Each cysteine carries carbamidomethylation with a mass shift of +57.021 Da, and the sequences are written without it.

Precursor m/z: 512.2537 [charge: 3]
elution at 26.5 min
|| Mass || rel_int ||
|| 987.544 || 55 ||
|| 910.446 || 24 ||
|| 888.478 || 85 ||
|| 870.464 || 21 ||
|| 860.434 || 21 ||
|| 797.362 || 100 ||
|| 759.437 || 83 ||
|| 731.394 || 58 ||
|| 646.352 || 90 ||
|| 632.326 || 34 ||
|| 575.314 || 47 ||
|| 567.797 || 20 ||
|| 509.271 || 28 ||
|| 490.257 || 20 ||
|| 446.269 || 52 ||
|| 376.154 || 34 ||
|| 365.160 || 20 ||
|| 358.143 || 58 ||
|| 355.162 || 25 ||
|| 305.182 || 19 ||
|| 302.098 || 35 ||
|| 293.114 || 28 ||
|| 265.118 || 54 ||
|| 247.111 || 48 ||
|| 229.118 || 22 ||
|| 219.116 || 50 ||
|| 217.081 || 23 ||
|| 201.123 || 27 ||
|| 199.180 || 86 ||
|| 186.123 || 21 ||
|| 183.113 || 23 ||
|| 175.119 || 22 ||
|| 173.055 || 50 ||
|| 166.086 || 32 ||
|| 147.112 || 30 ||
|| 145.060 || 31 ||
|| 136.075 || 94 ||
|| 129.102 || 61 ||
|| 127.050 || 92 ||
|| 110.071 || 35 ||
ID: GDEVM(ox)VELAENGKK
Estimated confidence: very strong, 99%
PTMs: oxidation on M5
Chemical formula: C63H107N17O25S
Intensity explained: 43%
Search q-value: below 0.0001
Species: Homo sapiens
Neutral mass: 1533.739 Da
Stretches of unproven order: G1-D2, N11-K13
Assigned peaks: y1-18 (129.102), a2 (145.060), y1 (147.112), b2 (173.055), b3 (302.098), int. EVM(ox)-18 (358.143), int. EVM(ox) (376.154), y4 (446.269), y10^2 (567.797), y5 (575.314), y6 (646.352), y7 (759.437), y8-18 (870.464), y8 (888.478), y9 (987.544)

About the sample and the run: Derived from Homo sapiens. The study asks which human proteins physically associate with Amuc_2172, a GCN5-related acetyltransferase from Akkermansia muciniphila that acts as a histone lactylation transferase. HEK293T cells expressing Flag-tagged Amuc_2172 or a control vector were subjected to anti-Flag immunoprecipitation, and the co-purified proteins were identified by LC-MS/MS. The proteins had been digested by trypsin. MS instrument: Orbitrap Fusion Lumos | fragmentation: HCD.